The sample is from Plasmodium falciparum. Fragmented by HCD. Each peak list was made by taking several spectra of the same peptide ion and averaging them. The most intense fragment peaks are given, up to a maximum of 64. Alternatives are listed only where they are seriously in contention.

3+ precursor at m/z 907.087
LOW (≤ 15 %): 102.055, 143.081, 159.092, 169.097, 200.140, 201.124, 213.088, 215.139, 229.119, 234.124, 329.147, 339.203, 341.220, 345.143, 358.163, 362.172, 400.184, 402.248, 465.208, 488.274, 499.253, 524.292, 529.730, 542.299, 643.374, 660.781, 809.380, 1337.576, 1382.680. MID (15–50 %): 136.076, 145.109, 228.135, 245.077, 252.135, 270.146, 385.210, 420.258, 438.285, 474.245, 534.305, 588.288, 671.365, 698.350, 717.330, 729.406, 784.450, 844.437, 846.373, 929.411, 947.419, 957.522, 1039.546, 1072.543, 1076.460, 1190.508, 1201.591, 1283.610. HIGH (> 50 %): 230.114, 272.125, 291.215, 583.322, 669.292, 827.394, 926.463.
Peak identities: 291.215 y1; 583.322 y3; 827.394 y5; 926.463 y6; 846.373 b7; 1190.508 b10; 698.350 y4; 717.330 b6; 1076.460 b9; 136.076 immonium Y; 420.258 y2; 245.077 int(DE); 588.288 b5; 1039.546 y7; 947.419 b8; 145.109 tag ion; 474.245 b4; 929.411 b8-H2O; 1283.610 y9; 229.119 int(VE); 1337.576 b11; 402.248 y2-H2O; 809.380 y5-H2O; 201.124 int(VE-CO); 358.163 int(DEL); 102.055 immonium E; 345.143 int(TEN); 362.172 int(FVD); 1382.680 y10
Ranking:
* [iTRAQ4plex]-SGNANEETENFVDELVEDYEK[iTRAQ4plex] | 0.99
Calculated mass: 2718.2388 Da
Share of listed intensity explained: 52%
Backbone bonds with an ion: 16 of 20
Stretches of unproven order: S1-A4, D13-E14